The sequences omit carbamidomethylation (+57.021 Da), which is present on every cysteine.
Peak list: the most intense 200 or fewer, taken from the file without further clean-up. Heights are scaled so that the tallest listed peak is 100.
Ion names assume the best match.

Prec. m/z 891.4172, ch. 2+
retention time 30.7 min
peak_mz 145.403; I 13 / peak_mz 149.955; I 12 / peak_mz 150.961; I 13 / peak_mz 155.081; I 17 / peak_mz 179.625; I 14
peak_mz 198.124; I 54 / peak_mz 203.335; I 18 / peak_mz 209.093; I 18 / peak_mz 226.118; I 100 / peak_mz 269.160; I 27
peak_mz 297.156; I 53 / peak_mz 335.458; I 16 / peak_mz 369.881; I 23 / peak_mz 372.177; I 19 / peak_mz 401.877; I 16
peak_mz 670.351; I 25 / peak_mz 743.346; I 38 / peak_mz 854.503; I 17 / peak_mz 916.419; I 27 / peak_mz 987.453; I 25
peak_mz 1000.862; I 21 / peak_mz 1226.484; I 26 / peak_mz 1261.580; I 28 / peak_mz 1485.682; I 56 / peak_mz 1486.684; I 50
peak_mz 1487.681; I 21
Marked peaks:
ion	m/z
b1	155.08
a2	198.12
b2-NH3	209.09
b2	226.12
a3	269.16
b3	297.16
y6	670.35
y14^2	743.35
y8	916.42
y9	987.45
y14	1485.68
y14 isotope	1486.68
y14 2nd isotope	1487.68
Candidate sequences:
* (+26)-QAAPGASWAMDSGHEIK - 0.40
* another sequence or form - 0.60
Observed mass: 1780.820 Da

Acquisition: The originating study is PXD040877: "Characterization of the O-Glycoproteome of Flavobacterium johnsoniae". Species of origin: Flavobacterium johnsoniae UW101. Sample conditions: strain: UW101; extract: SDS-PAGE gel bands, trypsin digest. Peptides were produced with trypsin as the protease. The instrument used was Orbitrap Fusion Lumos.